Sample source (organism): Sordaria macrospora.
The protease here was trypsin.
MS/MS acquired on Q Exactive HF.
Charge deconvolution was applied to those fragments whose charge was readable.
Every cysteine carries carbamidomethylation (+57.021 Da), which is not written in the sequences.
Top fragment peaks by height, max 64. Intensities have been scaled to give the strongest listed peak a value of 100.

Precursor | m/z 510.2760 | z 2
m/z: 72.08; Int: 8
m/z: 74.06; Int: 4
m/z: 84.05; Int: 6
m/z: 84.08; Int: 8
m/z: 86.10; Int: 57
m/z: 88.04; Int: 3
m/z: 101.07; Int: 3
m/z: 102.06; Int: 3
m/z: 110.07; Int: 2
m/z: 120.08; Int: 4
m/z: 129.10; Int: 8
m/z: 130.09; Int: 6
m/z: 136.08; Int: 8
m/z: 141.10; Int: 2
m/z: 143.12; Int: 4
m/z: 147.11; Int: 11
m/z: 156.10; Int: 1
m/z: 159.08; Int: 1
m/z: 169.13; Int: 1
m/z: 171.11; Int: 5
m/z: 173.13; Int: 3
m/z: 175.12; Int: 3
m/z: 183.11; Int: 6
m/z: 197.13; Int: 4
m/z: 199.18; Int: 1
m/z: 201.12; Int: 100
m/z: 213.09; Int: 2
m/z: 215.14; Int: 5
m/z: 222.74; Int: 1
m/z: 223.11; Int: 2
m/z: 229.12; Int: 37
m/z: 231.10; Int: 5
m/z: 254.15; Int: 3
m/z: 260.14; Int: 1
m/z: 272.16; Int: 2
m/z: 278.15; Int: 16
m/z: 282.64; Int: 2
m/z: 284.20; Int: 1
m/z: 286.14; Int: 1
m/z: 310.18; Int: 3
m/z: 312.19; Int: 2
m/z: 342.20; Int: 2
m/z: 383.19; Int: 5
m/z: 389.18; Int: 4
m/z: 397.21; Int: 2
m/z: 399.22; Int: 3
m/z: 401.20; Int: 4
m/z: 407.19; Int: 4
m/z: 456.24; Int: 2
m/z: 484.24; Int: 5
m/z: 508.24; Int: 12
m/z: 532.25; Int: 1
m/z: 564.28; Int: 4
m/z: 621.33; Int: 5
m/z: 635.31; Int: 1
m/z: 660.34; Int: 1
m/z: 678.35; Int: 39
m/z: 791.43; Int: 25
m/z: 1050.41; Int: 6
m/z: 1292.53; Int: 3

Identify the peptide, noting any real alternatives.
DLLGLTEMK
Posterior probability: 99%

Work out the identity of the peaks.
74.06 immonium T
84.05 immonium E-H2O
84.08 immonium K-NH3
86.10 immonium L/I
88.04 a1
102.06 immonium E
129.10 y1-H2O
130.09 y1-NH3
143.12 int. LG-CO
147.11 y1
171.11 int. LG
197.13 int. LT-H2O
201.12 a2
213.09 int. TE-H2O
215.14 int. LT
229.12 b2
231.10 int. TE
254.15 int. GLT-H2O
260.14 y2-H2O
272.16 int. GLT
278.15 y2
284.20 int. LLG
342.20 b3
389.18 y3-H2O
399.22 b4
401.20 int. GLTE
407.19 y3
508.24 y4
621.33 y5
660.34 y6-H2O
678.35 y6
791.43 y7

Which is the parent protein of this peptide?
Importin N-terminal domain-containing protein (SMACR_02502, A0A8S8ZG42), residues 521 to 529.

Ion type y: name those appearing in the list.
y1, y2, y3, y4, y5, y6 and y7.

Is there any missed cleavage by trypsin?
Zero missed sites.